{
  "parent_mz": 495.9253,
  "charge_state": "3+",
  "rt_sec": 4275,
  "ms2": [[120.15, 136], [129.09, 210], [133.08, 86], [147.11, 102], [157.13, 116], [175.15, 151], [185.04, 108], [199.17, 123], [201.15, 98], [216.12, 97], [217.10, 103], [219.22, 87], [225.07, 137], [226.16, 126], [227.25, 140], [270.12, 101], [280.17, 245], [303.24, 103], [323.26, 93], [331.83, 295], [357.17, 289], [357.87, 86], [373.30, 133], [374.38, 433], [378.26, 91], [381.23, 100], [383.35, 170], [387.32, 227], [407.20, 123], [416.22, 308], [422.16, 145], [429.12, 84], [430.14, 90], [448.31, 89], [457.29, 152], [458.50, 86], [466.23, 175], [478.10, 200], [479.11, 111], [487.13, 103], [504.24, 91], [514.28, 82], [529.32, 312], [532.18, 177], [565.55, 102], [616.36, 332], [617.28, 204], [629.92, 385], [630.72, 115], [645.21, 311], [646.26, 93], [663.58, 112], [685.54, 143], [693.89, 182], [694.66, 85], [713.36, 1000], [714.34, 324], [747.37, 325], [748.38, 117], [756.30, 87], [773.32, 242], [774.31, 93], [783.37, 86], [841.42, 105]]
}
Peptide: C[Carbamidomethyl]FSHLQPSLLQR - 99%
Modified residues: carbamidomethylation on C1 | Elemental formula: C65H104N20O18S | Explained intensity: 41% | Bond coverage: 9 of 11 | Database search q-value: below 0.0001 | Source protein: PHD finger protein 13 (Phf13, Q8K2W6) | Protein's organism: Mus musculus | Measured neutral mass: 1484.754 Da | Order taken from the database: F2-H4
Peaks accounted for: 175.15 y1 | 303.24 y2 | 416.22 y3 | 529.32 y4 | 616.36 y5 | 713.36 y6 | 357.17 y6^2 | 841.42 y7 | 663.58 y11^2 | 532.18 b4 | 645.21 b5 | 323.26 b5^2 | 773.32 b6 | 387.32 b6^2 | 157.13 y1-18 | 120.15 immonium F | 646.26 b5 iso1 | 714.34 y6 iso1 | 774.31 b6 iso1

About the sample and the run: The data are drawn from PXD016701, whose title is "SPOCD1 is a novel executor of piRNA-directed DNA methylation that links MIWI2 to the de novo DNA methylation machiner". Species sampled: Mus musculus. The study asks how the piRNA-guided protein MIWI2 directs de novo DNA methylation of young transposable elements in male foetal germ cells. Anti-HA affinity purifications from foetal testes of mice carrying HA-tagged SPOCD1 were compared with the same purification from wild-type testes to find SPOCD1-associated proteins, with lysates treated with benzonase. Experimental condition: material: foetal testis; time: embryonic day 16.5; genotype: wild type; treatment: benzonase; extract: anti-HA immunoprecipitation. For digestion, trypsin was used. Instrument = Orbitrap Fusion Lumos; fragmentation = HCD. Expect fragment mass errors of up to 0.5 m/z.